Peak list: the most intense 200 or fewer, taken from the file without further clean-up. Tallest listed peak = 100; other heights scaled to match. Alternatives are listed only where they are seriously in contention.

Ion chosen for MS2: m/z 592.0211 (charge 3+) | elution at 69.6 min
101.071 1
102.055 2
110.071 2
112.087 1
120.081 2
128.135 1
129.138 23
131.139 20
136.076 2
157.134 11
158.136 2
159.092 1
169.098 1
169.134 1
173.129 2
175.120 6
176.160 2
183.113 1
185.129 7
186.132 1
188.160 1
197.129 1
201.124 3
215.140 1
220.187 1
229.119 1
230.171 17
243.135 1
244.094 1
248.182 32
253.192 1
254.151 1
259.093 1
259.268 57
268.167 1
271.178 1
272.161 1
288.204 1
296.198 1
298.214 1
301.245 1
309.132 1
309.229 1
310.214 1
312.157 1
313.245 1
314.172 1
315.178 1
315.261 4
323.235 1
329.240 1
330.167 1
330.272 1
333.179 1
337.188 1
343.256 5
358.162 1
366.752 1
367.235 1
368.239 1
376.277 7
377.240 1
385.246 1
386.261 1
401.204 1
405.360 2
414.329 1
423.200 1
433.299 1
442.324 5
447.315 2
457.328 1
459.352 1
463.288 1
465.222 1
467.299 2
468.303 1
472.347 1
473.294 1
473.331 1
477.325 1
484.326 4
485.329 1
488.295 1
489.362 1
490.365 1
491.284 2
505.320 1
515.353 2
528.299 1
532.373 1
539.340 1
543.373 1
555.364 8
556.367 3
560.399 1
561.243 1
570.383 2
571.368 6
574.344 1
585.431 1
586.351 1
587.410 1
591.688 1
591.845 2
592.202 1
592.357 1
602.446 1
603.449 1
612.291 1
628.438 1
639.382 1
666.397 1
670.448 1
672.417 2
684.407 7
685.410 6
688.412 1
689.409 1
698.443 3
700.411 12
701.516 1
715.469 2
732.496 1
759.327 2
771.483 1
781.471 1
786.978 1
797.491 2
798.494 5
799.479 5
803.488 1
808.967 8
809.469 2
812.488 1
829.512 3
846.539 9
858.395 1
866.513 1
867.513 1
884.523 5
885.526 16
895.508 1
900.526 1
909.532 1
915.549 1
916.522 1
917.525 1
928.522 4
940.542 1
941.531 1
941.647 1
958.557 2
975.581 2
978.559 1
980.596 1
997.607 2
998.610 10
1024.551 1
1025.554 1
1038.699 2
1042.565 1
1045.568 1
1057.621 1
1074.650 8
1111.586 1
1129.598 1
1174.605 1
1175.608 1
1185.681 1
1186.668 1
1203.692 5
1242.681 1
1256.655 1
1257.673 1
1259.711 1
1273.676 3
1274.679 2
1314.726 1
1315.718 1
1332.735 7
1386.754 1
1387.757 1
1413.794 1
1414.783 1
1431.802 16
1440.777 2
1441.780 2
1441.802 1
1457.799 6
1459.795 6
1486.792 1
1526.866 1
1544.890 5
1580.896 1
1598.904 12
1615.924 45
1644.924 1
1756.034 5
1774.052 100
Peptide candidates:
1. [+229.1629]-IVEEVENSLK[+229.1629]R (0.99)
Error: +0.7 ppm
Species: Bacillus subtilis
Measured neutral mass: 1773.041 Da
Order taken from the database: none
Peaks accounted for:
ion	m/z
E immonium	102.055
R-17 immonium	112.087
tag reporter	128.135
tag reporter	129.138
tag reporter	131.139
y1	175.120
whole tag	230.171
a1	315.261
y3^2	323.235
b1	343.256
int. VEE	358.162
y4^2	366.752
a2	414.329
b2	442.324
y6^2	488.295
y2-17	515.353
y2	532.373
a3	543.373
b3	571.368
prec-17^3	586.351
y3-17	628.438
a4	672.417
b4	700.411
y4-17	715.469
y4	732.496
a5	771.483
b5-18	781.471
b5	799.479
y5-17	829.512
y5	846.539
a6	900.526
b6	928.522
y6-17	958.557
y6	975.581
b7-18	1024.551
b7-18 M+1	1025.554
b7	1042.565
y7-17	1057.621
y7	1074.650
b8-18	1111.586
b8	1129.598
y8-18	1185.681
y8-17	1186.668
y8	1203.692
b9	1242.681
y9-18	1314.726
y9-18 M+1	1315.718
y9	1332.735
y10-18	1413.794
y10	1431.802
prec	1774.052

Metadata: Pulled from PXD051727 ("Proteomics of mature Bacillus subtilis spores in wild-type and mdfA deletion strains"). The sample material stems from Bacillus subtilis PY79. Sample conditions: strain: PY79; material: mature spores; extract: high pH reversed-phase peptide fraction; fraction: 4. The digest was prepared with trypsin. Spectra were acquired on Orbitrap Fusion.